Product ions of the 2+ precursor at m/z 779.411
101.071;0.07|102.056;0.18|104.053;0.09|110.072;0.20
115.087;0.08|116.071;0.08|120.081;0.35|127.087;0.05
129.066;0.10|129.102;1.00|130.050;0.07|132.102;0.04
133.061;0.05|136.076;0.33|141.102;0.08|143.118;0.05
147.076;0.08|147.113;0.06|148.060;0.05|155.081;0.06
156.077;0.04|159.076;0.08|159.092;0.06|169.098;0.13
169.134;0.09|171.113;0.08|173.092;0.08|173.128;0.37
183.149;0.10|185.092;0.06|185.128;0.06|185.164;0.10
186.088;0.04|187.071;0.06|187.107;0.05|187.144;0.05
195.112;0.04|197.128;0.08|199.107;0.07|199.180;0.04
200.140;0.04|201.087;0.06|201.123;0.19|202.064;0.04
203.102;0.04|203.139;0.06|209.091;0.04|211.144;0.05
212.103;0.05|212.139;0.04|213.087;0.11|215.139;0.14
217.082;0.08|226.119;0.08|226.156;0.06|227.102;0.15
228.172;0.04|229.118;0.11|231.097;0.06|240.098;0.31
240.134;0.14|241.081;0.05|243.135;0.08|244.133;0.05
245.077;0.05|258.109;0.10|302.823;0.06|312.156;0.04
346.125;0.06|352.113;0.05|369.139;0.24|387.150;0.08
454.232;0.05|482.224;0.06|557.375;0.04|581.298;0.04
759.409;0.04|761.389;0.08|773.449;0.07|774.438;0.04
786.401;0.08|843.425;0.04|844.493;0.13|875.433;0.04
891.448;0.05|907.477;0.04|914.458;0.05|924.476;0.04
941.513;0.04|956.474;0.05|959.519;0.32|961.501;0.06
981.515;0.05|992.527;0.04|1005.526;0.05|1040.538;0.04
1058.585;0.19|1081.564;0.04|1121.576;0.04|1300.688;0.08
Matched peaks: 132.10 y1 +L, 557.38 y5, 773.45 y7 +SE, 844.49 y8 +A, 959.52 y9 +D, 1058.59 y10 +V, 1300.69 y12 +EL, 258.11 b2 +EQ, 387.15 b3 +E, 941.51 y9-H2O, 240.10 b2-H2O, 241.08 b2-NH3, 369.14 b3-H2O, 482.22 b4-H2O, 581.30 b5-H2O, 102.06 a1, 101.07 Imm-Q
Call: EQELVDASERVGLL 99%
Modified residues: none; Monoisotopic mass: 1556.8046 Da; Intensity explained: 22%; Bonds covered: 8 of 13; Observed mass: 1556.807 Da

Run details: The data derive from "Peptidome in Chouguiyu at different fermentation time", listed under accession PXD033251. Species sampled: Siniperca chuatsi. The sample: material: fermented fish (Chouguiyu); treatment: spontaneous fermentation; time: 8 days fermentation; extract: peptide extract (0.01 M HCl, ethanol deproteinised). The peptides under study were measured in the absence of a protease digestion step. Fragmentation by HCD; spectra measured on Q Exactive HF.